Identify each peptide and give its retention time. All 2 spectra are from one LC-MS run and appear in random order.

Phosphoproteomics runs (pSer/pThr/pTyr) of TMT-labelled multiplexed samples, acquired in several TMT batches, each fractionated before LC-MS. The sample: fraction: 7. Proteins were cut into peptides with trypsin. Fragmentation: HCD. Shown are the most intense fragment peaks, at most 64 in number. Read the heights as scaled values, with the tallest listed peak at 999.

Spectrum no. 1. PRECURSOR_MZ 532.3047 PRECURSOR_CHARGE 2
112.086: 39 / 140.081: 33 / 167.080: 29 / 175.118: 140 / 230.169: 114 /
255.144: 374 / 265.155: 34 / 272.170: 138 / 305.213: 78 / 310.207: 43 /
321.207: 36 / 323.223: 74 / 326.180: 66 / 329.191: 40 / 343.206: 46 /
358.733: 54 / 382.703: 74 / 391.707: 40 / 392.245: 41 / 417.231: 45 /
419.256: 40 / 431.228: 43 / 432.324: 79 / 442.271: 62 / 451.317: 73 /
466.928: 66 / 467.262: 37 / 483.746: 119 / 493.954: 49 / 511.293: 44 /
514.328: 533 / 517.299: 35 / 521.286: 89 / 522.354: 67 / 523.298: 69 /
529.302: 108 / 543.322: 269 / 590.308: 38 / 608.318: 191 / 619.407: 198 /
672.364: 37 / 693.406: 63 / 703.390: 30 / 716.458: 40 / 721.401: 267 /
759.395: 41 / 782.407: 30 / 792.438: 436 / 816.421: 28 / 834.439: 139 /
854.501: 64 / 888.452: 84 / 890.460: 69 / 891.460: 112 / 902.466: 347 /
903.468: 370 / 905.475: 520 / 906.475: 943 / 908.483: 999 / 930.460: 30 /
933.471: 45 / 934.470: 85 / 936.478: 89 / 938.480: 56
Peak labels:
175.12 y(1) +R
272.17 y(2) +P
343.21 y(3) +A
543.32 y(5) +SL
672.36 y(6) +E
392.25 b(1) +[TMTpro]-S
521.29 b(2) +E
608.32 b(3) +S
721.40 b(4) +L
792.44 b(5) +A
255.14 y(2)-NH3
326.18 y(3)-NH3
590.31 b(3)-H2O
703.39 b(4)-H2O
693.41 a(4)
523.30 prec-H2O 2+
112.09 imm R-NH3
305.21 cleaved tag
ID: [TMTpro]-SESLAPR (prob. 99%)
Retention time: 36.9 min

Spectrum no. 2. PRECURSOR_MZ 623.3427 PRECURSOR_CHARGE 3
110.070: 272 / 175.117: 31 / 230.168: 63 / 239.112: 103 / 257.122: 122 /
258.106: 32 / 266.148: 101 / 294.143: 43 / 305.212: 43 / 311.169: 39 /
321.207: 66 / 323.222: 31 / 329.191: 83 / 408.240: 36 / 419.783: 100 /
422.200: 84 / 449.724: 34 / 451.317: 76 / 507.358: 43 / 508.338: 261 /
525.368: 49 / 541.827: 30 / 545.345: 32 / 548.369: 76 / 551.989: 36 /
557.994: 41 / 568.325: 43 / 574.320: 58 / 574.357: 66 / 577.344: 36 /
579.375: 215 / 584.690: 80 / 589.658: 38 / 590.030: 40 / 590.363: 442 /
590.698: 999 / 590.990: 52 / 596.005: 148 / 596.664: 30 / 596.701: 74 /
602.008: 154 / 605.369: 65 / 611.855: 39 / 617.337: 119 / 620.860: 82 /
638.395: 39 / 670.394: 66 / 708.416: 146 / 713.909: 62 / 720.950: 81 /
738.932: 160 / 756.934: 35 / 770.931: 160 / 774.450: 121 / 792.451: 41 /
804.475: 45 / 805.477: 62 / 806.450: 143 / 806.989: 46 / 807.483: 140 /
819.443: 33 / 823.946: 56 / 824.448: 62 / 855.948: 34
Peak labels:
257.12 y(2) +HT
419.78 b(2) 2+ +[TMTpro]-TK[TMTpro]
541.83 b(4) 2+ +PM[Oxidation]
577.34 b(5) 2+ +A
620.86 b(6) 2+ +S
670.39 b(7) 2+ +V
713.91 b(8) 2+ +S
770.93 b(9) 2+ +N
806.45 b(10) 2+ +A
239.11 y(2)-H2O
611.86 b(6)-H2O 2+
602.01 prec-CH4SO 3+
617.34 prec-H2O 3+
110.07 imm H
305.21 cleaved tag
ID: [TMTpro]-TK[TMTpro]PM[Oxidation]ASVSNAHT (prob. 99%)
Retention time: 39.2 min